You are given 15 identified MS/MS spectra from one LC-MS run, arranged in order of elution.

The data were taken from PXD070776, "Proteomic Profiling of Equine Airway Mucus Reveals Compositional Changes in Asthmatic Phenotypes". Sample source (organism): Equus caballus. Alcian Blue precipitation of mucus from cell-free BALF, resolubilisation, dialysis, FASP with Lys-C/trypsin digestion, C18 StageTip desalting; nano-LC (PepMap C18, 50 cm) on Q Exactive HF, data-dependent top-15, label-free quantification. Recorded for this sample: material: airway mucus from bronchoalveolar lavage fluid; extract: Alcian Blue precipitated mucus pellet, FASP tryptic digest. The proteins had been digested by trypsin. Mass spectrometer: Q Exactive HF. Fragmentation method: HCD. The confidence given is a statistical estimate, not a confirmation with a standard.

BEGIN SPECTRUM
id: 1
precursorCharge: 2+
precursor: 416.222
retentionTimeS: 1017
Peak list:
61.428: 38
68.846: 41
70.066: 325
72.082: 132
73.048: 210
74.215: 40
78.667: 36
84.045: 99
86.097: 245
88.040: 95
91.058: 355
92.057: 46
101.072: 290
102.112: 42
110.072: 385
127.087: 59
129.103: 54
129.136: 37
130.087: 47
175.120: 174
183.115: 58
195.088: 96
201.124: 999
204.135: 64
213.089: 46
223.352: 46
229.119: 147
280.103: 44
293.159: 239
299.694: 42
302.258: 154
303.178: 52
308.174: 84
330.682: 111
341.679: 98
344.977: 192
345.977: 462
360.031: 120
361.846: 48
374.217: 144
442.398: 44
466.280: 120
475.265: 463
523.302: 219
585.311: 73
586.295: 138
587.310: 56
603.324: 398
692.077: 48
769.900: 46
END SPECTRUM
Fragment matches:
y1 +R	175.120
y2 +Q	303.178
y3 +A	374.217
y4 +T	475.265
y5 +Q	603.324
b2 +DL	229.119
y5-H2O	585.311
y5-NH3	586.295
y5-H2O^2	293.159
a1	88.040
a2	201.124
imm(Q-NH3)	84.045
imm(L/I)	86.097
imm(Q)	101.072
Sequence: DLQTAQR
How sure: 98%
Mods: none

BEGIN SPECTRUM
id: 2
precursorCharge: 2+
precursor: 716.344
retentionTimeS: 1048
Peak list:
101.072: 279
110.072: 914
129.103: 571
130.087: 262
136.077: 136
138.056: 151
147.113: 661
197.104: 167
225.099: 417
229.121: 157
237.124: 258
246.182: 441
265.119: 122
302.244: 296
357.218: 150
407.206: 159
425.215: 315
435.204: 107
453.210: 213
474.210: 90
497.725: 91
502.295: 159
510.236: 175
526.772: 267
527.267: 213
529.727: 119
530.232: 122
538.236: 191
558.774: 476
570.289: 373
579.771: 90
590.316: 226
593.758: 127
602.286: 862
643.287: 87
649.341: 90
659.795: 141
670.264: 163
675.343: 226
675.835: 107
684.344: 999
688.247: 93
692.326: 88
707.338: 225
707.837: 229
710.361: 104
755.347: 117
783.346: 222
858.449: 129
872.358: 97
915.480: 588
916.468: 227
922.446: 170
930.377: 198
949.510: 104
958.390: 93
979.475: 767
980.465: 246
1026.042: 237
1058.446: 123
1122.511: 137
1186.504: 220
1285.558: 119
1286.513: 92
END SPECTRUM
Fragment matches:
y1 +K	147.113
y2 +V	246.182
y4 +QQ	502.295
y5 +M(ox)	649.341
y7 +C(cam)I	922.446
y8 +G	979.475
y9^2 +H	558.774
y10^2 +S	602.286
y11^2 +D	659.795
b2 +LD	229.121
b4 +SH	453.210
b5 +G	510.236
b6 +C(cam)	670.264
b7 +I	783.346
b8 +M(ox)	930.377
b9 +Q	1058.446
b9^2	529.727
b10 +Q	1186.504
b10^2	593.758
b11 +V	1285.558
b11^2	643.287
y1-H2O	129.103
y1-NH3	130.087
y3-NH3	357.218
y7-CH4SO	858.449
y8-CH4SO	915.480
y9-CH4SO^2	526.772
y10-CH4SO^2	570.289
b4-H2O	435.204
b10-CH4SO	1122.511
a4	425.215
parent-CH4SO^2	684.344
parent-H2O^2	707.338
parent-NH3^2	707.837
int. SH-CO	197.104
int. SH	225.099
imm(Q)	101.072
imm(H)	110.072
b9^2 M+1	530.232
Sequence: LDSHGC(cam)IM(ox)QQVK
How sure: 99%
Mods: carbamidomethylation on C6 and oxidation on M8

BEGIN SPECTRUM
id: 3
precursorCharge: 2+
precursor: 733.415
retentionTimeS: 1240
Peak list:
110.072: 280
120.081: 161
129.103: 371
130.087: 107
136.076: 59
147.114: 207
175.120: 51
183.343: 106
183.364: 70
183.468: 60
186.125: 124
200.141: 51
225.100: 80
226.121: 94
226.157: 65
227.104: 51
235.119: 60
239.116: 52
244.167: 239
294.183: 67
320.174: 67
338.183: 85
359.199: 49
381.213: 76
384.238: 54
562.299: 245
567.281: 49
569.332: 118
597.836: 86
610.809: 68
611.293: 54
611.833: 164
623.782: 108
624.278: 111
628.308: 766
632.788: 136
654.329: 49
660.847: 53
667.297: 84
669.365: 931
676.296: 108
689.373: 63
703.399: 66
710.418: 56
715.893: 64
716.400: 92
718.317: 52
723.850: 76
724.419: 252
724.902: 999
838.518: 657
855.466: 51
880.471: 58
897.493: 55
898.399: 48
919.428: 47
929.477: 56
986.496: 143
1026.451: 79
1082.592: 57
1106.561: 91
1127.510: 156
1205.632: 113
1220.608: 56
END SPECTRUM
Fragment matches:
y1 +K	147.114
y2 +P	244.167
y5 +PEV	569.332
y7 +IR	838.518
y9 +ED	1082.592
b3 +NLR	384.238
b5 +ED	628.308
b7 +IR	897.493
b9^2 +PE	562.299
b10^2 +V	611.833
y1-H2O	129.103
y1-NH3	130.087
y2-H2O	226.157
b7-NH3	880.471
b9-NH3	1106.561
b10-NH3	1205.632
a2	200.141
parent-NH3^2	724.902
int. PE	227.104
Sequence: NLREDIRPEVPK
How sure: 99%
Mods: none
Likely co-fragmented peptide: ISHTQEDC(cam)LSFK (2+), giving y2 294.183, b3 338.183, y3 381.213, y5 654.329, y7 898.399, y9 1127.510

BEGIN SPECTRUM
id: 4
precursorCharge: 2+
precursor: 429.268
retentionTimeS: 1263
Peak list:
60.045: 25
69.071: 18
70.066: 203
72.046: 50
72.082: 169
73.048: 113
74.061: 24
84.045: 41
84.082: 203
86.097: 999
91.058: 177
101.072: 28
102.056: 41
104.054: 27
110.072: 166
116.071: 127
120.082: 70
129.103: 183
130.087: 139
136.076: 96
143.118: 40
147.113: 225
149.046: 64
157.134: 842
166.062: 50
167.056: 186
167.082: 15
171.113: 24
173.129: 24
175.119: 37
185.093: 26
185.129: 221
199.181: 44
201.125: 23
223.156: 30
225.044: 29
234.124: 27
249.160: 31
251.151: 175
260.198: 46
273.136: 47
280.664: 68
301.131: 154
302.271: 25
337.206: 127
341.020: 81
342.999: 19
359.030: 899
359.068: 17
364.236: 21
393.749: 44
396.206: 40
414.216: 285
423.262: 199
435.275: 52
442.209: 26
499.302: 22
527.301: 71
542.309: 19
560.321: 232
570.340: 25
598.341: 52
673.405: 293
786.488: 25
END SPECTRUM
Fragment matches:
y1 +K	147.113
y2 +L	260.198
y3 +Y	423.262
y4 +H	560.321
y4^2	280.664
y5 +I	673.405
y5^2	337.206
y6 +I	786.488
y6^2	393.749
b2 +AI	185.129
b4 +IH	435.275
b5 +Y	598.341
y1-H2O	129.103
y1-NH3	130.087
y4-H2O	542.309
a2	157.134
a5	570.340
int. IH-CO	223.156
int. IH	251.151
int. HY-CO	273.136
int. HY	301.131
int. IIH	364.236
int. IHY	414.216
int. IIHY	527.301
imm(K-NH3)	84.082
imm(L/I)	86.097
imm(H)	110.072
imm(Y)	136.076
Sequence: AIIHYLK
How sure: 99%
Mods: none

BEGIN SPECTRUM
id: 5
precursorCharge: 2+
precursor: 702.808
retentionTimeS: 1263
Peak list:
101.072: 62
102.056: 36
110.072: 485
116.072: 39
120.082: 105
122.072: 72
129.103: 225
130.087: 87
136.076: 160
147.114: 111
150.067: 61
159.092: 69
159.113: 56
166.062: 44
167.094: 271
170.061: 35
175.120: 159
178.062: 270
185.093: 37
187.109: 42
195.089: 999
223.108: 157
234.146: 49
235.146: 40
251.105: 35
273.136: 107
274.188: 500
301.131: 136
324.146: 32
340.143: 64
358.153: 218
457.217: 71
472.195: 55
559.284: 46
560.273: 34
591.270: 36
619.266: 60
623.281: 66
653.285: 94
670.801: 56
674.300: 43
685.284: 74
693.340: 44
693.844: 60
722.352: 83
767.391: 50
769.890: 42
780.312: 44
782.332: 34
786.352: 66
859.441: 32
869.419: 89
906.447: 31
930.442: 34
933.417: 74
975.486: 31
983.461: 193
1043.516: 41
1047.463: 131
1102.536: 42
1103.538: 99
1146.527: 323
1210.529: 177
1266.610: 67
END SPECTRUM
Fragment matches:
y1 +R	175.120
y2 +V	274.188
y5 +SM(ox)D	623.281
y6 +Y	786.352
y7 +F	933.417
y8 +N	1047.463
y9 +Y	1210.529
y10^2 +H	674.300
b2 +GH	195.089
b3 +Y	358.153
b4 +N	472.195
b5 +F	619.266
b6 +Y	782.332
y5-CH4SO	559.284
y6-CH4SO	722.352
y7-CH4SO	869.419
y8-CH4SO	983.461
y9-CH4SO	1146.527
b3-H2O	340.143
b5-H2O^2	301.131
a2	167.094
a5	591.270
int. YS-CO	223.108
int. YS	251.105
imm(H)	110.072
imm(F)	120.082
imm(Y)	136.076
Sequence: GHYNFYSM(ox)DVR
How sure: 99%
Mods: oxidation on M8

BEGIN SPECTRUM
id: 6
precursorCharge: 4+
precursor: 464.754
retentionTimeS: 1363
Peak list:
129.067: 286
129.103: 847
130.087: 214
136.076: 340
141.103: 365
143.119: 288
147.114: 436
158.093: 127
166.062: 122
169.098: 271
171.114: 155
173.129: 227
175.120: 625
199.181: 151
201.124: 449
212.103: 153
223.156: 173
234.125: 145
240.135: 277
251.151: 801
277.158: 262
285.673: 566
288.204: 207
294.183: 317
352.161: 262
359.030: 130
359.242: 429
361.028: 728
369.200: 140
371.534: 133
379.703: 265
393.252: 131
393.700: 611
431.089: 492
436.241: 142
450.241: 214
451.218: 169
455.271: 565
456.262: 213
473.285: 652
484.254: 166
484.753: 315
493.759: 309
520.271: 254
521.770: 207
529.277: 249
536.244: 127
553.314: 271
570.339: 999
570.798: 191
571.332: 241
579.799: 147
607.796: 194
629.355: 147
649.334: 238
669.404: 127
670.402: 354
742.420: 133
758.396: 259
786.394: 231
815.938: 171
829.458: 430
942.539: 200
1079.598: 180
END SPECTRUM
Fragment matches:
y1 +R	175.120
y2 +L	288.204
y3 +A	359.242
y4 +N	473.285
y5 +P	570.339
y5^2	285.673
y7 +AT	742.420
y8 +S	829.458
y9 +I	942.539
y10 +H	1079.598
y15^2	815.938
b2 +GA	129.067
y1-NH3	158.093
y4-NH3	456.262
y5-NH3	553.314
y5-NH3^2	277.158
int. APA	240.135
int. PAETHL	649.334
Sequence: GAPAETHLHISATPNALR
How sure: 99%
Mods: none

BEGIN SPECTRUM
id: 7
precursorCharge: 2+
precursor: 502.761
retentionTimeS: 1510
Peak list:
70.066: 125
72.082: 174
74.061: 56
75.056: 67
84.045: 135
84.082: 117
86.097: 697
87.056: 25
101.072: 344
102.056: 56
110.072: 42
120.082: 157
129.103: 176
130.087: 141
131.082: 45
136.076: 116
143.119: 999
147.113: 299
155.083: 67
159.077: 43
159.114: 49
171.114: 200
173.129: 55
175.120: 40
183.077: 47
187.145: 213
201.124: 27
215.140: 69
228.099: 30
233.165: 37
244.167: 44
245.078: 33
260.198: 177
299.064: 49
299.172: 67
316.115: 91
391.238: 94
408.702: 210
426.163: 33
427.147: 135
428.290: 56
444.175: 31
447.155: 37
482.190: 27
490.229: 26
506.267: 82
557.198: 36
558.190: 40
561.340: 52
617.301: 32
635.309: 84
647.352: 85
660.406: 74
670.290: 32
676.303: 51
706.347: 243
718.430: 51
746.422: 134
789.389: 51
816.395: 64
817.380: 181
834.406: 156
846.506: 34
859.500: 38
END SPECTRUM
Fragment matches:
y1 +K	147.113
y2 +L	260.198
y3 +M	391.238
y4 +D	506.267
y5 +E	635.309
y6 +A	706.347
y7 +Q	834.406
b2 +GI	171.114
b3 +Q	299.172
y1-H2O	129.103
y1-NH3	130.087
y5-H2O	617.301
y7-H2O	816.395
y7-NH3	817.380
y7-H2O^2	408.702
a2	143.119
int. ED	245.078
int. AED	316.115
int. QAED	444.175
int. AEDM	447.155
imm(E-H2O)	84.045
imm(K-NH3)	84.082
imm(L/I)	86.097
imm(Q)	101.072
imm(E)	102.056
Sequence: GIQAEDMLK
How sure: 99%
Mods: none

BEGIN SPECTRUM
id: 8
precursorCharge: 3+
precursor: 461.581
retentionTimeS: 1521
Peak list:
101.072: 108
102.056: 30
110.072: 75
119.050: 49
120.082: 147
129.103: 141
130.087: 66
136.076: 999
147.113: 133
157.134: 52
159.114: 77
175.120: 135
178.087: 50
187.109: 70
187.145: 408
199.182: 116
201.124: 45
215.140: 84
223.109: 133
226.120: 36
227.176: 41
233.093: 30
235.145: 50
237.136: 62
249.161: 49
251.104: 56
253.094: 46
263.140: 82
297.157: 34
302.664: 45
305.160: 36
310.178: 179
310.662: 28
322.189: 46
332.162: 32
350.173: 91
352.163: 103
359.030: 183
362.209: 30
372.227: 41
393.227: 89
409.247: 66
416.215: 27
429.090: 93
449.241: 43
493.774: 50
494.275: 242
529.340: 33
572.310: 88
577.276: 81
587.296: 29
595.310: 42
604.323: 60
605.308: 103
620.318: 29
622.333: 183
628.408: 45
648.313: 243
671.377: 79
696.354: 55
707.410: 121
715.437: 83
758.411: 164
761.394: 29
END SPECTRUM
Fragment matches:
y1 +R	175.120
y2 +F	322.189
y3 +A	393.227
y4 +T	494.275
y5 +Q	622.333
b2 +VH	237.136
b3 +D	352.163
b6 +PAG	577.276
b7 +A	648.313
b8 +L	761.394
y2-NH3	305.160
y5-H2O	604.323
y5-NH3	605.308
y5-H2O^2	302.664
a7	620.318
int. PAG	226.120
int. PAGA	297.157
imm(Q)	101.072
imm(H)	110.072
imm(F)	120.082
Sequence: VHDPAGALQTAFR
How sure: 99%
Mods: none

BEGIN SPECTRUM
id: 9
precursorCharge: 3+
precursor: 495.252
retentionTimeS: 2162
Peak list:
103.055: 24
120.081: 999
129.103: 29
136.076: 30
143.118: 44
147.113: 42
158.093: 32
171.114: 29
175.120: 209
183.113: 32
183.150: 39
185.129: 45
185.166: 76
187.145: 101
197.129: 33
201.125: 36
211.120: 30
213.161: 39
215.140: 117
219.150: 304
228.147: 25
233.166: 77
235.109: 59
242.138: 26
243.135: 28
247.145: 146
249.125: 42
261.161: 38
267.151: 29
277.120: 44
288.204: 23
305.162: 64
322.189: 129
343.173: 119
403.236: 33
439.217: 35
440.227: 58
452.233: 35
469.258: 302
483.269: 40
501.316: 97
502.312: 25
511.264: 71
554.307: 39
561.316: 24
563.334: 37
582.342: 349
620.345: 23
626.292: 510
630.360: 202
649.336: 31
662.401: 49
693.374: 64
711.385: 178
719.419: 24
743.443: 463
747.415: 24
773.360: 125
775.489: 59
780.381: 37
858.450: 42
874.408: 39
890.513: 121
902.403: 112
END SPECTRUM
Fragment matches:
y1 +R	175.120
y2 +F	322.189
y3 +F	469.258
y4 +L	582.342
y5 +E	711.385
y6 +F	858.450
b2 +AR	228.147
b3 +D	343.173
b4 +P	440.227
b5 +A	511.264
b6 +D	626.292
b7 +F	773.360
b8 +E	902.403
y1-NH3	158.093
y2-NH3	305.162
y3-NH3	452.233
y5-H2O	693.374
b2-NH3	211.120
a5	483.269
a8	874.408
int. EL-CO	215.140
int. LF-CO	233.166
int. EL	243.135
int. FE-CO	249.125
int. LF	261.161
int. FE	277.120
imm(F)	120.081
Sequence: ARDPADFELFFR
How sure: 99%
Mods: none

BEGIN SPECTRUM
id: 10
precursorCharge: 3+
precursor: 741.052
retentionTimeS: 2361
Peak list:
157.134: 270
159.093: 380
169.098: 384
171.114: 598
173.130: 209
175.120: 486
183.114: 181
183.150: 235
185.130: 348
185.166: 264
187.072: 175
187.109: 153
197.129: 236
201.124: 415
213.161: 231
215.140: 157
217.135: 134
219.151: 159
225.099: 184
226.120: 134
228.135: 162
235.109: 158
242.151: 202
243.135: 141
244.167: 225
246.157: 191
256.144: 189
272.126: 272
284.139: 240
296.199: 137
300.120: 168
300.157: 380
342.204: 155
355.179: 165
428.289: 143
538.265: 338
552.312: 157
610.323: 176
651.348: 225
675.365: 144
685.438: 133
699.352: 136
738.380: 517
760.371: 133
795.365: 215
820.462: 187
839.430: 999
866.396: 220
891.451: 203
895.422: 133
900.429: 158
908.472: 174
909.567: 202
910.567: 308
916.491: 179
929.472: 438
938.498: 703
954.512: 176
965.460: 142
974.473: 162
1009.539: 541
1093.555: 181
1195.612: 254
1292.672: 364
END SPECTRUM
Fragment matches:
y1 +R	175.120
y2 +A	246.157
y4 +YE	538.265
y5 +L	651.348
y6 +S	738.380
y7 +T	839.430
y8 +V	938.498
y9 +A	1009.539
y10 +W	1195.612
y11 +P	1292.672
b2 +AI	185.130
b10	929.472
b6-H2O	552.312
a2	157.134
int. APW	355.179
imm(W)	159.093
Sequence: AILQSGSSNAPWAVTSLYEAR
How sure: 99%
Mods: none

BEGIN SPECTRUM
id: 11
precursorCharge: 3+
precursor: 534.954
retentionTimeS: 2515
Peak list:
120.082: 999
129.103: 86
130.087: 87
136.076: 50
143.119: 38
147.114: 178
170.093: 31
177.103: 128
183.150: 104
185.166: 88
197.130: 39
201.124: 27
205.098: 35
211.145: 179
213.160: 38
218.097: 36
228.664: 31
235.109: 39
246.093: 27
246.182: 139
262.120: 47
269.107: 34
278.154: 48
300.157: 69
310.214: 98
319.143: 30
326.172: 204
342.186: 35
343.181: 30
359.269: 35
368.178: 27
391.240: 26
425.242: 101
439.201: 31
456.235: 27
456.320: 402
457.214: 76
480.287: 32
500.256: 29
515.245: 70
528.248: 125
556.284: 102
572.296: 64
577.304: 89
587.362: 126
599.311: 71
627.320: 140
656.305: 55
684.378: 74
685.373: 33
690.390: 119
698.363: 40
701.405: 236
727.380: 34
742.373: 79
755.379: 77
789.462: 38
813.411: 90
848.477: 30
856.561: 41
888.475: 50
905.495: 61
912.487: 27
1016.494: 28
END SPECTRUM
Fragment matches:
y1 +K	147.114
y2 +V	246.182
y3 +L	359.269
y4 +P	456.320
y4^2	228.664
y5 +M	587.362
y6 +N	701.405
y7 +F	848.477
y8 +G	905.495
b2 +VP	197.130
b3 +L	310.214
b4 +D	425.242
b5 +M	556.284
b6 +A	627.320
b7 +A	698.363
b8 +G	755.379
b10 +FN	1016.494
y1-H2O	129.103
y1-NH3	130.087
y6-NH3	684.378
y8-NH3	888.475
a8	727.380
int. GF-CO	177.103
int. PL-CO	183.150
int. LV-CO	185.166
int. GF	205.098
int. PL	211.145
int. LV	213.160
int. NM-CO	218.097
int. NM	246.093
int. FN	262.120
int. GFN	319.143
int. PLD	326.172
int. MPL	342.186
int. PLDM	457.214
int. PLDMA	528.248
imm(F)	120.082
Sequence: VPLDMAAGFNMPLVK
How sure: 99%
Mods: none
Likely co-fragmented peptide: HMVFLGGAVLADIMK (3+), giving b2 269.107, y2 278.154, b3 368.178, y3 391.240, b4 515.245, y5 577.304, y6 690.390, b7 742.373, y7 789.462, b8 813.411, b9 912.487

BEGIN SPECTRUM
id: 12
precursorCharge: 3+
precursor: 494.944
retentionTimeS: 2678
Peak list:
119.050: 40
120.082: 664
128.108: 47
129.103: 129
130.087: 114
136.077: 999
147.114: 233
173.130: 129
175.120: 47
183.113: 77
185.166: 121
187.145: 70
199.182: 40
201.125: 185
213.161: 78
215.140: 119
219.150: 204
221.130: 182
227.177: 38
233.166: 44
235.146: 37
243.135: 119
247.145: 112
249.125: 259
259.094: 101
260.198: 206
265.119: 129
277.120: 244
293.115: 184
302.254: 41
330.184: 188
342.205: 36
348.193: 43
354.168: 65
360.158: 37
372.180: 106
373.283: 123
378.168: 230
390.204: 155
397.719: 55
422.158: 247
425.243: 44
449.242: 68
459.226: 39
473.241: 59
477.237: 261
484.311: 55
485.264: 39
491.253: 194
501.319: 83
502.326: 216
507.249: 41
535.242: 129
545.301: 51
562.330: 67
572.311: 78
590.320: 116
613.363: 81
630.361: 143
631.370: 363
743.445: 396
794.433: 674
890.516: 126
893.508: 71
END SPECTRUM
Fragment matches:
y1 +K	147.114
y2 +L	260.198
y3 +L	373.283
y3^2	187.145
y4 +E	502.326
y5 +E	631.370
y6 +Y	794.433
y6^2	397.719
y7 +V	893.508
b2 +VT	201.125
b3 +F	348.193
b4 +E	477.237
b5 +L	590.320
y1-H2O	129.103
y1-NH3	130.087
y4-H2O	484.311
y5-H2O	613.363
b2-H2O	183.113
b3-H2O	330.184
b4-H2O	459.226
b5-H2O	572.311
a2	173.130
a4	449.242
a5	562.330
int. LV-CO	185.166
int. LL-CO	199.182
int. LV	213.161
int. EL-CO	215.140
int. TF-CO	221.130
int. LL	227.177
int. EL	243.135
int. TF	249.125
int. EE	259.094
int. YE-CO	265.119
int. FE	277.120
int. YE	293.115
int. ELV	342.205
int. EEL-H2O	354.168
int. TFE-H2O	360.158
int. EEL	372.180
int. TFE	378.168
int. FEL	390.204
int. YEE	422.158
int. EELL	485.264
int. TFEL	491.253
int. YEEL	535.242
imm(F)	120.082
imm(Y)	136.077
Sequence: VTFELVYEELLK
How sure: 99%
Mods: none

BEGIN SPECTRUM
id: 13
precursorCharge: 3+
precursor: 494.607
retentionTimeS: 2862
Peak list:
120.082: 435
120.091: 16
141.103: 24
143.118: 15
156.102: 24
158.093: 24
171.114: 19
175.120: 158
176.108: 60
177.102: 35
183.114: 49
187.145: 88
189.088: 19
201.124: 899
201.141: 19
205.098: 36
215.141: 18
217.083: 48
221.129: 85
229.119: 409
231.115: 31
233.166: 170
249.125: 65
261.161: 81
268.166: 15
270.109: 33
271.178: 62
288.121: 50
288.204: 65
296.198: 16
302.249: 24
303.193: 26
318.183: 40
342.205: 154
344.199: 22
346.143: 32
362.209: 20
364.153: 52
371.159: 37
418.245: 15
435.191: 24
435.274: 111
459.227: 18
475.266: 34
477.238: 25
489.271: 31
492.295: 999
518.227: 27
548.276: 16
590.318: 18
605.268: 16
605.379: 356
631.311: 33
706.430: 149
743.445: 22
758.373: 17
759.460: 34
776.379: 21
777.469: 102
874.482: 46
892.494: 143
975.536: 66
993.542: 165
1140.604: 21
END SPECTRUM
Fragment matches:
y1 +R	175.120
y2 +L	288.204
y3 +F	435.274
y4 +G	492.295
y5 +L	605.379
y5^2	303.193
y6 +T	706.430
y7 +A	777.469
y8 +D	892.494
y9 +T	993.542
y10 +F	1140.604
b2 +DL	229.119
b3 +L	342.205
b4 +F	489.271
b5 +T	590.318
b7 +DA	776.379
y1-NH3	158.093
y2-NH3	271.178
y3-NH3	418.245
y4-NH3	475.266
y7-H2O	759.460
y8-H2O	874.482
y9-H2O	975.536
b7-H2O	758.373
a2	201.124
int. LG-CO	143.118
int. LG	171.114
int. GF-CO	177.102
int. TL-CO	187.145
int. TD-CO	189.088
int. GF	205.098
int. TL	215.141
int. TD	217.083
int. FT-CO	221.129
int. FT-H2O	231.115
int. LF-CO	233.166
int. FT	249.125
int. LF	261.161
int. TDA-H2O	270.109
int. TDA	288.121
int. LGF	318.183
int. LFT-H2O	344.199
int. FTD-H2O	346.143
int. LFT	362.209
int. FTD	364.153
int. FTDA	435.191
int. LFTD	477.238
imm(F)	120.082
Sequence: DLLFTDATLGFLR
How sure: 99%
Mods: none

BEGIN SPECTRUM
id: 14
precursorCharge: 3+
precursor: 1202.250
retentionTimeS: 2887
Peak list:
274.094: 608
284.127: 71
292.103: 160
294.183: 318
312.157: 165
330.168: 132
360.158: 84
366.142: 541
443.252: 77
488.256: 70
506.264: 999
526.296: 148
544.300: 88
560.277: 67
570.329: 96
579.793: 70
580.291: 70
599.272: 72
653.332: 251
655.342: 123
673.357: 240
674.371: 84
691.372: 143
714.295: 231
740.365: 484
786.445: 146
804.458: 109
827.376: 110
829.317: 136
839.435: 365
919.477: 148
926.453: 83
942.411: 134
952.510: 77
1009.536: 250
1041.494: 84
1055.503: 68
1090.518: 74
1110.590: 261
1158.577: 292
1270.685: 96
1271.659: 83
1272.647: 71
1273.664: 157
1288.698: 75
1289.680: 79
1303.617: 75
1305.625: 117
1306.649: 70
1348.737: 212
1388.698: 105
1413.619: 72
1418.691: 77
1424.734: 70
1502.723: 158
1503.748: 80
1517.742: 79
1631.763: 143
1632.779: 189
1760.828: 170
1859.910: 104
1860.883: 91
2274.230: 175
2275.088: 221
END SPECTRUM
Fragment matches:
y2 +FK	294.183
y4 +PD	506.264
y5 +F	653.332
y6 +S	740.365
y7 +V	839.435
y8 +I	952.510
y9 +G	1009.536
y10 +T	1110.590
y11 +Y	1273.664
y12 +D	1388.698
y13 +N	1502.723
y14 +E	1631.763
y15 +E	1760.828
b3 +ETV	330.168
b4 +L	443.252
b5 +T	544.300
b6 +F	691.372
b7 +I	804.458
b8 +D	919.477
b13	1418.691
b14 +V	1517.742
b15 +D	1632.779
y4-H2O	488.256
b3-H2O	312.157
b5-H2O	526.296
b6-H2O	673.357
b7-H2O	786.445
int. PEG	284.127
int. FPD	360.158
int. PEGSEV	599.272
Sequence: ETVLTFIDPEGSEVDIVEENDYTGIVSFPDFK
How sure: 99%
Mods: none

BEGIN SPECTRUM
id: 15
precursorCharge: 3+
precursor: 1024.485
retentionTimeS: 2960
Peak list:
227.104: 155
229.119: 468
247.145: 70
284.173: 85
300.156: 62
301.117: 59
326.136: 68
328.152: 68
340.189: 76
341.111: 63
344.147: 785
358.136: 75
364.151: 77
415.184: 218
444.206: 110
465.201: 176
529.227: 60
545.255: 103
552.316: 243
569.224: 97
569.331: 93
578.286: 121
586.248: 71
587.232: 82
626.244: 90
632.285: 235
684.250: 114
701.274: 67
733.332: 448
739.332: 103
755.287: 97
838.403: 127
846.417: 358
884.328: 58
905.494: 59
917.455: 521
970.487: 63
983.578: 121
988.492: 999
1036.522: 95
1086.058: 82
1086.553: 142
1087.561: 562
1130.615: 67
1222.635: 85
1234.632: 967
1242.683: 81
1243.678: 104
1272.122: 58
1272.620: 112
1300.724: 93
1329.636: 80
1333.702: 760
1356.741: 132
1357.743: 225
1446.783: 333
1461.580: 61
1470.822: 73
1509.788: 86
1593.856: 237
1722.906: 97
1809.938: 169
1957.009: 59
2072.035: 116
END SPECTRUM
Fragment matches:
y2 +HK	284.173
y3 +C(cam)	444.206
y4 +T	545.255
y5 +S	632.285
y6 +T	733.332
y7 +L	846.417
y8 +A	917.455
y9 +A	988.492
y10 +V	1087.561
y11 +F	1234.632
y12 +V	1333.702
y13 +I	1446.783
y14 +F	1593.856
y15 +E	1722.906
y16 +S	1809.938
y17 +F	1957.009
y18 +D	2072.035
y18^2	1036.522
y19^2 +V	1086.058
y23^2	1272.122
b2 +DL	229.119
b3 +D	344.147
b4 +A	415.184
b5 +N	529.227
b6 +G	586.248
b7 +D	701.274
y9-H2O	970.487
b3-H2O	326.136
b6-NH3	569.224
b7-NH3	684.250
b8-NH3	755.287
b9-NH3	884.328
b14-NH3	1461.580
int. VF	247.145
int. LDA	300.156
int. DAN	301.117
int. DANG	358.136
int. FSE	364.151
y19^2 M+1	1086.553
y23^2 M+1	1272.620
Sequence: DLDANGDAEVDFSEFIVFVAALTSTC(cam)HK
How sure: 99%
Mods: carbamidomethylation on C26